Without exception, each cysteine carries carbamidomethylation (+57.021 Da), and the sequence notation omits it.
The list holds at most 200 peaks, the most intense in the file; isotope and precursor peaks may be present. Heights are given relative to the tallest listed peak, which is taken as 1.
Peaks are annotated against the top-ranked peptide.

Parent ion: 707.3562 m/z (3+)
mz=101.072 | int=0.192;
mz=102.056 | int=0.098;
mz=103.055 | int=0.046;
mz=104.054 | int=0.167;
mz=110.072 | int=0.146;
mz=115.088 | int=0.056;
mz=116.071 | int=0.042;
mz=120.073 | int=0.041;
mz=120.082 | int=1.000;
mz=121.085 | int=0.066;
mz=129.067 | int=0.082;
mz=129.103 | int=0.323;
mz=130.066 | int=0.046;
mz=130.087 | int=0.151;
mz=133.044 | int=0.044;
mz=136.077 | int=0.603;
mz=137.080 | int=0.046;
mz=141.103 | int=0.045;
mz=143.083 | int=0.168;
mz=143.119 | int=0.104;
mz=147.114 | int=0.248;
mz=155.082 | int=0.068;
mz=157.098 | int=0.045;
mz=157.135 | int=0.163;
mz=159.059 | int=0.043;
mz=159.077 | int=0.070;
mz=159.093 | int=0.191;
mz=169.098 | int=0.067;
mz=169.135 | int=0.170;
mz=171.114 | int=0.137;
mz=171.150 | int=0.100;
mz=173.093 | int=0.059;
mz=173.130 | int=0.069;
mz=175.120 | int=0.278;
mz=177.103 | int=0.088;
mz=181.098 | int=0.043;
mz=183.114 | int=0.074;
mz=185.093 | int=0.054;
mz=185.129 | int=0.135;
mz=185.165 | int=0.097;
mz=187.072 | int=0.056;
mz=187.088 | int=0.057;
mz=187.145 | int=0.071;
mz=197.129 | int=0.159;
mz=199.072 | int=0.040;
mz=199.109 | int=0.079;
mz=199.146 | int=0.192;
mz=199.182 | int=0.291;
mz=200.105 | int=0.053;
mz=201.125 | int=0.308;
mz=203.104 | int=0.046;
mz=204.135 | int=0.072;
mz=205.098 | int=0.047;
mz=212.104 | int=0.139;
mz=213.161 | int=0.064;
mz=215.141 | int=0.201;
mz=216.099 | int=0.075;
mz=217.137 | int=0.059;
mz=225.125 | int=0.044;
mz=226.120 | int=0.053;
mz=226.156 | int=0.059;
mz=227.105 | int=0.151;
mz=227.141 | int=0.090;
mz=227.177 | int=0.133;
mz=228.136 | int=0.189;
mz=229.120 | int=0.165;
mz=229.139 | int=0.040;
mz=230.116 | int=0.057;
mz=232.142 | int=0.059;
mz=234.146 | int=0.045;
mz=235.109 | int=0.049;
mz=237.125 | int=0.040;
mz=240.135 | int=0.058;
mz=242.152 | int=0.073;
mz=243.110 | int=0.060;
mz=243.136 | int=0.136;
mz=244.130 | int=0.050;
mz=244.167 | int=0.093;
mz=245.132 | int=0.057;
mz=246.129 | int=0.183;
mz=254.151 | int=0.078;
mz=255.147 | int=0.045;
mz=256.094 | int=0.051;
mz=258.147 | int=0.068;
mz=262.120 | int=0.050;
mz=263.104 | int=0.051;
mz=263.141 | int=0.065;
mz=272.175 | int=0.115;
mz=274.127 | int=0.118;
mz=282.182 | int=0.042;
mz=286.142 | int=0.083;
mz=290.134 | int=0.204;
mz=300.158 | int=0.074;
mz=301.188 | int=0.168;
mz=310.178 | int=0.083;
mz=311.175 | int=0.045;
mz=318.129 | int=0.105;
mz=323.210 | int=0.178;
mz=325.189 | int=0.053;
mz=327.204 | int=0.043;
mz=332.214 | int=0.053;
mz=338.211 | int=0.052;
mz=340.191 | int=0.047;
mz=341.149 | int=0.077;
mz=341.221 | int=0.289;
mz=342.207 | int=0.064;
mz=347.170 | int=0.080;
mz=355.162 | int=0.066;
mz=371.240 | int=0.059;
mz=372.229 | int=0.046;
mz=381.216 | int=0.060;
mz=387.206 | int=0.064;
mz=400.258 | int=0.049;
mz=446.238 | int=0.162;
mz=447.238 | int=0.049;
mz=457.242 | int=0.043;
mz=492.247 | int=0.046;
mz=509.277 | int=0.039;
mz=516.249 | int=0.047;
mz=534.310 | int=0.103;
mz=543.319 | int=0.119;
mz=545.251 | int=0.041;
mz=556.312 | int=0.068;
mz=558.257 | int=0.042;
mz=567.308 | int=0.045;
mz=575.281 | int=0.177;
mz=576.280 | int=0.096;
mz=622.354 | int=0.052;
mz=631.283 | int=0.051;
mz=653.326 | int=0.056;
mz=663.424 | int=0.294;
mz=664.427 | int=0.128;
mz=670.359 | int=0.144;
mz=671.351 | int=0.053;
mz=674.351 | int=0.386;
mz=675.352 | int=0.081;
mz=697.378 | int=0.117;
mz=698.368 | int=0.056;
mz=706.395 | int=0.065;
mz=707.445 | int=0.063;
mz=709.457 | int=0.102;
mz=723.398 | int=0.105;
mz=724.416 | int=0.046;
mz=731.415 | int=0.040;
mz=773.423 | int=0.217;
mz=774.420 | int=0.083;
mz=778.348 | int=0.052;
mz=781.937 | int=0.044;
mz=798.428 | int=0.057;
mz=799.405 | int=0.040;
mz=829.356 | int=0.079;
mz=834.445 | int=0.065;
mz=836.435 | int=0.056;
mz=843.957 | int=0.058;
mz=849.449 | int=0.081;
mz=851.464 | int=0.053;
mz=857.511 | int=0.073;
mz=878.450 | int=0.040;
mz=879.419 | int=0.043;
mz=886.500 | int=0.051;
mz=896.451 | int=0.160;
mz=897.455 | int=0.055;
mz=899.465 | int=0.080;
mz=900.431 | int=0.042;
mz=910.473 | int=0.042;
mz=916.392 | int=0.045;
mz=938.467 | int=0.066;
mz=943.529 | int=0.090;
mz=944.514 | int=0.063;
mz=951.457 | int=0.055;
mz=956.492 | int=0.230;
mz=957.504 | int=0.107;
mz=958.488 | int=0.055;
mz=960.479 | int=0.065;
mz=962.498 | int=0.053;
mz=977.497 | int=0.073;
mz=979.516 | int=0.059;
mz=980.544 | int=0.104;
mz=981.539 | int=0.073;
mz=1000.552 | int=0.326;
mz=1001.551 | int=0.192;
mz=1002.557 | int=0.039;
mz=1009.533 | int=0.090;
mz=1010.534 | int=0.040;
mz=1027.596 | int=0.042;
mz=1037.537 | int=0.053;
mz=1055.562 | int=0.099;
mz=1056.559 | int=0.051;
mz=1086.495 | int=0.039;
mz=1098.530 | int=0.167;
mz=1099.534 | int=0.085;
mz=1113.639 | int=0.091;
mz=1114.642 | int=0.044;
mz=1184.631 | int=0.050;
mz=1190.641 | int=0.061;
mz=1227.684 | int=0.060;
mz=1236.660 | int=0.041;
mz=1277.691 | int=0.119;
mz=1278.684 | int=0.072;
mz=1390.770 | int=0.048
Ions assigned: [(102.06, "Imm-E"), (120.08, "Imm-F"), (121.09, "Imm-F isotope"), (133.04, "a1"), (136.08, "Imm-Y"), (137.08, "Imm-Y isotope"), (175.12, "y1"), (240.14, "internal VGT-H2O"), (246.13, "a2"), (255.15, "y2-NH3"), (258.15, "internal VGT"), (272.18, "y2"), (274.13, "b2"), (371.24, "y3"), (387.21, "b3"), (516.25, "b4"), (534.31, "y4"), (631.28, "b5"), (697.38, "y5"), (778.35, "b6"), (798.43, "y6"), (899.47, "y7"), (938.47, "y8-H2O"), (956.49, "y8"), (957.50, "y8 isotope"), (1037.54, "y9-H2O"), (1055.56, "y9"), (1056.56, "y9 isotope")]
Likeliest peptide: CLIEDFSSIVGTTYYVPR
Confidence in the match: near certain, 99%
Elemental formula: C96H146N22O30S; Explained intensity: 20%; Source protein: K Homology domain-containing protein (CAALFM_C603380WA, A0A1D8PQ55); Location: 230-247; Residues whose order the peaks leave open: C1-L2, S7-I9
Likely co-fragmented peptide: LTNQVNPEILGGLVVEVGDR, charge 3, m/z 708.06; its peaks: b2 215.14, y3 347.17, y4 446.24, b4 457.24, b5 556.31, y5 575.28, b6 670.36, y6 674.35, y7 773.42, b8 896.45, y9 943.53, y10 1000.55, y11 1113.64

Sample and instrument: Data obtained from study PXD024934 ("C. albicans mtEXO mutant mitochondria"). The biological material was derived from Candida albicans. Experimental condition: material: isolated mitochondria; extract: FASP trypsin digest. Protease for the digest: trypsin. The mass spectrometer used was LTQ Orbitrap Elite, with HCD as the fragmentation method.